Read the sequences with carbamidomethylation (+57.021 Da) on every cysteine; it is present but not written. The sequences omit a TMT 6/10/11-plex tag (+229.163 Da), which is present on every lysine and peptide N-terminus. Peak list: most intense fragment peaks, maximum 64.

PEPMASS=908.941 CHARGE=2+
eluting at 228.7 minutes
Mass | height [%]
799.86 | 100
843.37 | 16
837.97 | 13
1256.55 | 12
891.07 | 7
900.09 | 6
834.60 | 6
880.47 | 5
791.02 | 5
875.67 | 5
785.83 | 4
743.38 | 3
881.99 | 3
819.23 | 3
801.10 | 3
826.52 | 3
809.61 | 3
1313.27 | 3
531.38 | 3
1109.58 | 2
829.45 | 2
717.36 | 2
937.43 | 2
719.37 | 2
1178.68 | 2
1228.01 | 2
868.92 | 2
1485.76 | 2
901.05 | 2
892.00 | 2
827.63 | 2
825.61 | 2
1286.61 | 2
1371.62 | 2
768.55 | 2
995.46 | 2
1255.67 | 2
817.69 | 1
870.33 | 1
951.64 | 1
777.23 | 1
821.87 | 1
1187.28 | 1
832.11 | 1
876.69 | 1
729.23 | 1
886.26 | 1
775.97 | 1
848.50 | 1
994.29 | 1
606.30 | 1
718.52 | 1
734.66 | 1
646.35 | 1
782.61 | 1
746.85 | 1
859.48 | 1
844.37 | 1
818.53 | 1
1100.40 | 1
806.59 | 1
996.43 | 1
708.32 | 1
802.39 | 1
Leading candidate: TSIDAYDNFDNISL (90%)
Modifications: only the fixed ones
Intensity explained: 13%
Cleavages seen: 6 of 13
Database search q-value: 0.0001
Protein match: Clathrin heavy chain 1 (Cltc, P11442)
Species: Rattus norvegicus
Specificity: one end was not made by the enzyme
Assignments: 531.38 = b3; 717.36 = b5; 718.52 = b5 isotope; 880.47 = b6; 900.09 = prec-H2O^2+; 937.43 = y8; 1109.58 = b8; 1256.55 = b9; 1485.76 = b11

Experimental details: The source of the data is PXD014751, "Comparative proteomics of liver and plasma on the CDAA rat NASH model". Species sampled: Rattus norvegicus. Recorded for this sample: strain: Han Wistar (RjHan:WI); time: 12 weeks on diet; diet: CDAA and CSAA animals mixed in one TMT plex. The protein sample was treated with trypsin for digestion. Spectra were recorded on Orbitrap Fusion Lumos using CID fragmentation. Fragment tolerance: 0.5 m/z.